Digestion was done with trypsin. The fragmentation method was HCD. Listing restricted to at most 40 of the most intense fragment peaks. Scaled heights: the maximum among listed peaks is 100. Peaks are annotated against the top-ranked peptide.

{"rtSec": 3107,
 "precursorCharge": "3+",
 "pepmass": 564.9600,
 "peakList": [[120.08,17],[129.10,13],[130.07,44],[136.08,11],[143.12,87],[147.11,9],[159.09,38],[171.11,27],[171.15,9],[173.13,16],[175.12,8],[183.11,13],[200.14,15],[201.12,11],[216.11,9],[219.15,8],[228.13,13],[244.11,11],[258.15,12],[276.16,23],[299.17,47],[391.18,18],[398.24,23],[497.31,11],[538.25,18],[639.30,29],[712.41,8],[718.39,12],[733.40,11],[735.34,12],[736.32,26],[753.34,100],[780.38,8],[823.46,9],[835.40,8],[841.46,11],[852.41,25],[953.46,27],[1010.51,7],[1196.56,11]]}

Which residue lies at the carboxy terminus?
K, that is, lysine.

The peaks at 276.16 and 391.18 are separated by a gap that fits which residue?
The residue mass of aspartate (D) is 115.03, which matches the gap of 115.02.

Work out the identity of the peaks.
y1 = 147.11, y2 = 276.16, y3 = 391.18, y4 = 538.25, y5 = 639.30, y6 = 753.34, y7 = 852.41, y8 = 953.46, y10 = 1196.56, b2 = 171.11, b3 = 299.17, b4 = 398.24, b5 = 497.31, b8 = 841.46, y1-H2O = 129.10, y2-H2O = 258.15, y6-H2O = 735.34, y6-NH3 = 736.32, b8-H2O = 823.46, a2 = 143.12, int. TV-CO = 173.13, int. TV-H2O = 183.11, int. QV-CO = 200.14, int. TV = 201.12, int. GW-CO = 216.11, int. QV = 228.13, int. GW = 244.11, imm F = 120.08, imm W = 159.09

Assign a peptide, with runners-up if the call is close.
* GIQVVGWTVNTFDEK (99%)

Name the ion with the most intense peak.
The peak at m/z 753.34 is the ion y6, which here means the last 6 residues (NTFDEK), charge 1+.

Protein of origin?
Glycerophosphodiester phosphodiesterase 1 (GDE1, Q9NZC3), residues 293 to 307.

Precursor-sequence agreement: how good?
Taking 564.9579 as the calculated m/z, the error equals +3.7 ppm.